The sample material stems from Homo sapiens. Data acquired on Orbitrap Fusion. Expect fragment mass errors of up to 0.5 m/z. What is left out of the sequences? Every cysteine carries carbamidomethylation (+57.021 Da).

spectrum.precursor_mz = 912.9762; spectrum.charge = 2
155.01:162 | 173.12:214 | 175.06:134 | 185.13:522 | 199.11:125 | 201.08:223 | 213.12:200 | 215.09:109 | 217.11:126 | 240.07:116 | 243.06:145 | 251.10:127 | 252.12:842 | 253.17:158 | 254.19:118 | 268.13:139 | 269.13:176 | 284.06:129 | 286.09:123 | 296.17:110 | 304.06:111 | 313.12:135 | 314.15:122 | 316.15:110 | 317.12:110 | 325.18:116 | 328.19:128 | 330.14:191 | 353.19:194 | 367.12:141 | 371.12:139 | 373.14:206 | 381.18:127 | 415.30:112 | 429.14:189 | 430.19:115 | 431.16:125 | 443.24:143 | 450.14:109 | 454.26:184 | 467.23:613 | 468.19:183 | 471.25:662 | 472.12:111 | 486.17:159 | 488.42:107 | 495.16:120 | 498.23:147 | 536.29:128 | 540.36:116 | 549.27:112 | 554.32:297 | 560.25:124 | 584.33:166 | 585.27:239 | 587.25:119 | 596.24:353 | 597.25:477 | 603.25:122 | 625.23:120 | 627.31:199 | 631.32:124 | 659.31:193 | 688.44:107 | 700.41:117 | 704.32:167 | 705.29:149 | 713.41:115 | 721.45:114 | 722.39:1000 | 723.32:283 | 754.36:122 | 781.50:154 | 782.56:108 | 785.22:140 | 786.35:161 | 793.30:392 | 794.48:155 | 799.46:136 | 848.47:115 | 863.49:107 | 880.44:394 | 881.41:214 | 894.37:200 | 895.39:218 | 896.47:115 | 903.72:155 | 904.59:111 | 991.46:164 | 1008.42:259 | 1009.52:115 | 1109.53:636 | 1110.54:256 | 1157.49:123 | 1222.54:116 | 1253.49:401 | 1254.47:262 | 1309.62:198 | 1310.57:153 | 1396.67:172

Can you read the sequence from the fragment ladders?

The 2+ precursor ion, m/z 912.9762, has neutral mass 1823.938 Da.

With water plus a proton (19.018) as the starting point, the y ladder from the C-terminus reads:
y? 155.01: +135.99 = a gap that this step does not resolve
y? 269.13: +114.12 = N
y? 467.23: +198.10 = a gap that fits P + T, or V + V (order open)
y? 554.32: +87.09 = S
y? 625.23: +70.91 = A
y? 722.39: +97.16 = P
y? 793.30: +70.91 = A
y? 880.44: +87.14 = S
y? 1008.42: +127.98 = K/Q
y? 1109.53: +101.11 = T
y? 1222.54: +113.01 = L/I
y? 1309.62: +87.08 = S
y? 1396.67: +87.05 = S
End of the y ladder to MH+: 428.28 = a gap that this step does not resolve

b ladder, read from the N-terminal end, beginning with a proton (1.007):
b2 213.12: +212.11 = a gap that fits D + P, or L/I + V (order open)
b3 328.19: +115.07 = D
b4 429.14: +100.95 = T
b6 603.25: +174.11 = a mass that would fit S + S

So far the sequence reads {212.11}DTSSLT(K/Q)SAPAS{198.10}N{135.99}, with masses in place of the unread parts. L stands for leucine or isoleucine, which have the same mass.

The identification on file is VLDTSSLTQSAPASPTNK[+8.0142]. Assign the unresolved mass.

Gap 212.11 -> VL (212.152)
Gap 198.10 -> PT (198.100)
Gap 135.99 -> K[+8.0142] (136.109)
Its calculated mass is 1823.936 Da, and the precursor gives 1823.938.

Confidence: 0.99
What each peak is: y7 722.39; y2-NH3 252.12; y11 1109.53; y4 467.23; a2 185.13; y9 880.44; y8 793.30; y5 554.32; y7 isotope 723.32; y10 1008.42; y11 isotope 1110.54; b6-H2O 585.27; y9 isotope 881.41; b2 213.12; y13 1309.62; y3-NH3 353.19; b4 429.14; y4 isotope 468.19; y2 269.13; y14 1396.67; y7-H2O 704.32; y10-NH3 991.46; y1 155.01; y8 isotope 794.48; y13 isotope 1310.57; b5-H2O 498.23; b8-H2O 799.46; y5-H2O 536.29; b3 328.19; y2-H2O 251.10; b6 603.25; y6 625.23; y12 1222.54; y10 isotope 1009.52; a7 688.44; y17++ or y9-NH3 863.49